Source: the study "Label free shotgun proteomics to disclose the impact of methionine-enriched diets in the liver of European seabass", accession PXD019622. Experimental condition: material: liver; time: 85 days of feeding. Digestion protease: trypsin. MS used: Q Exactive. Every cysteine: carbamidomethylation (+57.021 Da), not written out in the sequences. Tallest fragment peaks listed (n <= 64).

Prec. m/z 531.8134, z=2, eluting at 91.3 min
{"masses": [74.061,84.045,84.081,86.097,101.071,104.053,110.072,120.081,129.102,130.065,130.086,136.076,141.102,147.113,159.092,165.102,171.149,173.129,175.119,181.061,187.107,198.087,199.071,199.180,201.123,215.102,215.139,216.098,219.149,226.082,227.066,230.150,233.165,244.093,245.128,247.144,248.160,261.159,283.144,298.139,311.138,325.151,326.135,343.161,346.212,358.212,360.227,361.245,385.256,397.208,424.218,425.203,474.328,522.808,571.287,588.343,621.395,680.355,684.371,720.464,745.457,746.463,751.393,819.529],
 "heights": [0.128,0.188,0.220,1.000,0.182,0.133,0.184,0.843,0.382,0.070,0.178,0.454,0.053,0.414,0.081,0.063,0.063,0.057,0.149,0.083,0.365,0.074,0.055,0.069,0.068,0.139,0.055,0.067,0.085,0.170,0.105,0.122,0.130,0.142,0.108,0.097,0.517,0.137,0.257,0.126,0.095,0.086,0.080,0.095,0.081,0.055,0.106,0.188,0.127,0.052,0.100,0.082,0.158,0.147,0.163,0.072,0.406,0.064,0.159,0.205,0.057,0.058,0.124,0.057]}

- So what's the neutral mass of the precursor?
  The neutral mass is 1061.612 Da, from (m/z − 1.00728) × 2.

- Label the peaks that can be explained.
  y1 at 147.113 | y2 at 248.160 | y3 at 361.245 | y4 at 474.328 | y5 at 621.395 | y6 at 720.464 | y7 at 819.529 | b2 at 244.093 | b3 at 343.161 | y1-18 at 129.102 | y1-17 at 130.086 | y2-18 at 230.150 | b2-18 at 226.082 | b2-17 at 227.066 | b3-18 at 325.151 | b3-17 at 326.135 | b4-18 at 424.218 | b4-17 at 425.203 | b5-18 at 571.287 | b6-18 at 684.371 | a1 at 101.071 | a2 at 216.098 | p-18^2+ at 522.808 | int DV-28 at 187.107 | int DV at 215.102 | int IT at 215.139 | int VF-28 at 219.149 | int FL-28 at 233.165 | int VF at 247.144 | int FL at 261.159 | int VVF at 346.212 | int VFL at 360.227 | imm T at 74.061 | imm Q-17 at 84.045 | imm K-17 at 84.081 | imm L/I at 86.097 | imm F at 120.081

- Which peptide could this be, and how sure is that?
  QDVVFLITK (firm, 99%)

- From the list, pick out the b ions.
  b2 and b3.